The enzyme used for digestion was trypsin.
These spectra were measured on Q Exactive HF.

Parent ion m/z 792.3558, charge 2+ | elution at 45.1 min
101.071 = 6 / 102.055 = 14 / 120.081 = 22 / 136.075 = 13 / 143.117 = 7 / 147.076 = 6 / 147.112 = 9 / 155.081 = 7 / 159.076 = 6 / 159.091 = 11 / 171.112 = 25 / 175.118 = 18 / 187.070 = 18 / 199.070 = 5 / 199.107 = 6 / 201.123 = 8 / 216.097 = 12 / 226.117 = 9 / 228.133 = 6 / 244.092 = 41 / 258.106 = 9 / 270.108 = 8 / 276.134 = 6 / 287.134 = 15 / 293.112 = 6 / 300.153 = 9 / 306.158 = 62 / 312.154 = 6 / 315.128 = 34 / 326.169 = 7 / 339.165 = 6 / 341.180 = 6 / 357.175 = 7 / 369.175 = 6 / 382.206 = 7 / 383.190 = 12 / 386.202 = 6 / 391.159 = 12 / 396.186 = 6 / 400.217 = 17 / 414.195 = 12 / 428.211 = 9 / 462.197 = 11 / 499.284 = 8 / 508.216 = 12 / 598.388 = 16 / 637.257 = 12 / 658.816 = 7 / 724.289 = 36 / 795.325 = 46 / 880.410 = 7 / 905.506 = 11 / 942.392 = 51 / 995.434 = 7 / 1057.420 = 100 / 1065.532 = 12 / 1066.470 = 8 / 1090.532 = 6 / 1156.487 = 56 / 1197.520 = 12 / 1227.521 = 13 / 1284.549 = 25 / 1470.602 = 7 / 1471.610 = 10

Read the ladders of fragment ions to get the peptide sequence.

Precursor m/z 792.3558 at 2+ works out to 1582.697 Da neutral mass.

y ions read from the C-terminal end; the starting point is water plus a proton (19.018):
y1 175.118: +156.100 = R
y2 306.158: +131.040 = M
y4 508.216: +202.058 = a gap that could be A + M, or D + S
y5 637.257: +129.041 = E
y6 724.289: +87.032 = S
y7 795.325: +71.036 = A
y8 942.392: +147.067 = F
y9 1057.420: +115.028 = D
y10 1156.487: +99.067 = V
y11 1227.521: +71.034 = A
y12 1284.549: +57.028 = G
y14 1470.602: +186.053 = a gap that could be A + D, or E + G
Remainder from the last y ion to MH+: 113.10 = L/I

Starting from a proton (1.007), the b series reads from the N-terminus:
b2 171.112: +170.105 = a gap that could be A + V, or G + L/I
b3 300.153: +129.041 = E
b4 357.175: +57.022 = G
b5 428.211: +71.036 = A

Joining the ladders at b 171.112 and y 1470.602: 57.00 = G

The steps fix LGEGAVDFASE<gap 202.058>MR, where a mass stands for residues that they leave open. Mass does not tell L from I, so L stands for either.

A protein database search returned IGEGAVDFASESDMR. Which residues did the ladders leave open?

202.058 = SD (calculated 202.059)
Its calculated mass is 1582.693 Da, and the precursor gives 1582.697.

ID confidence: 0.99
Ions assigned: 102.055 imm(E); 120.081 imm(F); 143.117 a2; 159.076 AS internal; 171.112 b2; 175.118 y1; 187.070 GE internal; 228.133 GAV internal; 244.092 GEG internal; 258.106 EGA internal; 300.153 b3; 306.158 y2; 315.128 GEGA internal; 339.165 b4-H2O; 357.175 b4; 400.217 a5; 428.211 b5; 508.216 y4; 637.257 y5; 724.289 y6; 795.325 y7; 942.392 y8; 1057.420 y9; 1156.487 y10; 1227.521 y11; 1284.549 y12; 1470.602 y14; 1471.610 y14 iso1